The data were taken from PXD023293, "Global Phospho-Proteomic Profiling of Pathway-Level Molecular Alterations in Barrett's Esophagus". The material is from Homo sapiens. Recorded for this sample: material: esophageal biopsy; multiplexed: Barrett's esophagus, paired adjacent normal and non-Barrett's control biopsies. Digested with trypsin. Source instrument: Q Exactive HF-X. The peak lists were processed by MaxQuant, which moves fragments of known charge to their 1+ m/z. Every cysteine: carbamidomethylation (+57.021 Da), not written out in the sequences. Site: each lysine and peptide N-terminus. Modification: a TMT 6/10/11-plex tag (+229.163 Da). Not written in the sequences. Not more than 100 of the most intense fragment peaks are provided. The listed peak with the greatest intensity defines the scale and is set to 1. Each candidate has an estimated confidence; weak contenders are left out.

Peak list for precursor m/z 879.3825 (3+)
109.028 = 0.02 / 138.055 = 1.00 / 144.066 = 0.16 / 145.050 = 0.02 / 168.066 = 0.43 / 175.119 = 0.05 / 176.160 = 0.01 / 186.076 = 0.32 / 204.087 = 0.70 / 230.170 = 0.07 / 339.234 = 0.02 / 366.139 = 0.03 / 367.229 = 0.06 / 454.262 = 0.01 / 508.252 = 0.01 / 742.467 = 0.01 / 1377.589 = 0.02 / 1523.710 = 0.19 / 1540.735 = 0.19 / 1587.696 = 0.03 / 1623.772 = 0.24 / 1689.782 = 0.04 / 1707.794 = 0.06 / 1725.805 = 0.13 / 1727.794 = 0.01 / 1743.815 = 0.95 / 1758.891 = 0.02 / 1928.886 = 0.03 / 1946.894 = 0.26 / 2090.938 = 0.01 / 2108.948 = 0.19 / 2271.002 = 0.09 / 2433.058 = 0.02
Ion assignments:
m/z 175.119: y1+
m/z 508.252: y4+
m/z 367.229: b1+
m/z 454.262: b2+
m/z 339.234: a1+
m/z 138.055: HexNAc fragment oxonium
m/z 144.066: HexNAc fragment oxonium
m/z 168.066: HexNAc-2H2O oxonium
m/z 186.076: HexNAc-H2O oxonium
m/z 204.087: HexNAc oxonium
m/z 366.139: HexHexNAc oxonium
m/z 1540.735: Y0+
m/z 1743.815: Y1+
m/z 1946.894: Y2+
m/z 2108.948: Y3+
m/z 2271.002: Y4+
m/z 2433.058: Y5+
m/z 230.170: intact tag
Top hit: HSN[+1095.3966]GSYSAFGER
Match probability: 90%
Mods: an N-glycan of composition HexNAc3Hex3 on N3; Mass error: +0.8 ppm; Matched intensity: 85%; Cleavages seen: 4 of 11; Protein match: Alpha-2-macroglobulin-like protein 1 (A2ML1, A8K2U0); Location: 1018-1029